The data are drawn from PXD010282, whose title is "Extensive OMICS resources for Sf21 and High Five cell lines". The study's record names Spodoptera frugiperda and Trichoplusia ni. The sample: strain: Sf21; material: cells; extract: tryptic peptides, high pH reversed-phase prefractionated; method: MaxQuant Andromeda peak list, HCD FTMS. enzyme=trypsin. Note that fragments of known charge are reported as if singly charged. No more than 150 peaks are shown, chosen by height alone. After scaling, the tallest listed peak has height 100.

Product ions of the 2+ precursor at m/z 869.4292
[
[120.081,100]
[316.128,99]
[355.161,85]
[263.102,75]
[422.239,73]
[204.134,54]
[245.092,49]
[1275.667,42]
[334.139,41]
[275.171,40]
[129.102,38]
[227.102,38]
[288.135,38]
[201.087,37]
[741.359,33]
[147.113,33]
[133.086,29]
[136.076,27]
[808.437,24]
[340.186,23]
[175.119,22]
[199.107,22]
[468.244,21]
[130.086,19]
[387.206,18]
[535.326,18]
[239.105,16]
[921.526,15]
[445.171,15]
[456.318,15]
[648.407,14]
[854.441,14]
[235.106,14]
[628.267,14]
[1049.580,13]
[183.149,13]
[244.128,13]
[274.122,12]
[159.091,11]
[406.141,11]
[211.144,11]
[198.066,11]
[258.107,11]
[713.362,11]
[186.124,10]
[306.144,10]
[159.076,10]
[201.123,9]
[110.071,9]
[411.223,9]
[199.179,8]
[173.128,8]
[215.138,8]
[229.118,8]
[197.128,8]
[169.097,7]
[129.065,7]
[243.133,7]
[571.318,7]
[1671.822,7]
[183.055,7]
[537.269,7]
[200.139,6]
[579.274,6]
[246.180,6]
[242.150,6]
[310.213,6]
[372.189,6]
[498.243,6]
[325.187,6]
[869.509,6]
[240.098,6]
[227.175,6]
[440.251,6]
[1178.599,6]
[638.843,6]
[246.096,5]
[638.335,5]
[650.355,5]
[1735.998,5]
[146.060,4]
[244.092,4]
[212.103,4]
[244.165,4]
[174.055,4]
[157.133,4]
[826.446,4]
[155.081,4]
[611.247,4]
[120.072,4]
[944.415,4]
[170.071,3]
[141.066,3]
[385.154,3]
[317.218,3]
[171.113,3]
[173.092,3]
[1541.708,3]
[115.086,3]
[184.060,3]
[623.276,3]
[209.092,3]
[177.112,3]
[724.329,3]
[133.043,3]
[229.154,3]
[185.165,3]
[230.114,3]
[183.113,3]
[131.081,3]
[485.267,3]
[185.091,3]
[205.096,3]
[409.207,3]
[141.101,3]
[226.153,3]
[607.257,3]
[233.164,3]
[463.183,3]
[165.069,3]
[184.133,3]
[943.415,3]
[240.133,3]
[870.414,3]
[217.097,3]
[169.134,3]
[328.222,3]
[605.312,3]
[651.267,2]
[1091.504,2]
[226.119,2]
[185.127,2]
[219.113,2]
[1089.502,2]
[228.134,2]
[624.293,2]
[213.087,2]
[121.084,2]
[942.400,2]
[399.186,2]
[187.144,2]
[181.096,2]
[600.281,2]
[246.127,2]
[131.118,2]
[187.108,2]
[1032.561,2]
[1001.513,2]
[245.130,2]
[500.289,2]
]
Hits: {"[Formyl]-FSAEPEQLC[Carbamidomethyl]LIFAGK": "80%", "FS[Formyl]AEPEQLC[Carbamidomethyl]LIFAGK": "10%"}
Peak annotations, taking the likeliest candidate: 147.113 = y(1) | 204.134 = y(2) | 275.171 = y(3) | 422.239 = y(4) | 535.326 = y(5) | 648.407 = y(6) | 808.437 = y(7) | 921.526 = y(8) | 1049.580 = y(9) | 1275.667 = y(11) | 638.335 = y(11)²⁺ | 263.102 = b(2) | 334.139 = b(3) | 463.183 = b(4) | 129.102 = y(1)-H2O | 130.086 = y(1)-NH3 | 186.124 = y(2)-H2O | 187.108 = y(2)-NH3 | 1032.561 = y(9)-NH3 | 245.092 = b(2)-H2O | 316.128 = b(3)-H2O | 445.171 = b(4)-H2O | 235.106 = a(2) | 306.144 = a(3) | 129.065 = internal AG | 131.081 = internal SA-CO | 141.066 = internal SA-H2O | 159.076 = internal SA | 173.092 = internal AE-CO | 199.107 = internal EP-CO | 199.179 = internal LI-CO | 201.087 = internal AE | 209.092 = internal EP-H2O | 219.113 = internal FA | 227.102 = internal EP | 227.175 = internal LI | 230.114 = internal EQ-CO | 240.098 = internal EQ-H2O | 242.150 = internal QL | 246.127 = internal LC[Carbamidomethyl]-CO | 258.107 = internal EQ | 274.122 = internal LC[Carbamidomethyl] | 355.161 = internal PEQ | 387.206 = internal LC[Carbamidomethyl]L | 468.244 = internal PEQL | 500.289 = internal LC[Carbamidomethyl]LI | 741.359 = internal PEQLC[Carbamidomethyl]L | 120.081 = immonium F | 133.043 = immonium C(cam) | 121.084 = immonium F M+1 | 246.096 = b(2)-H2O M+1 | 638.843 = y(11)²⁺ M+1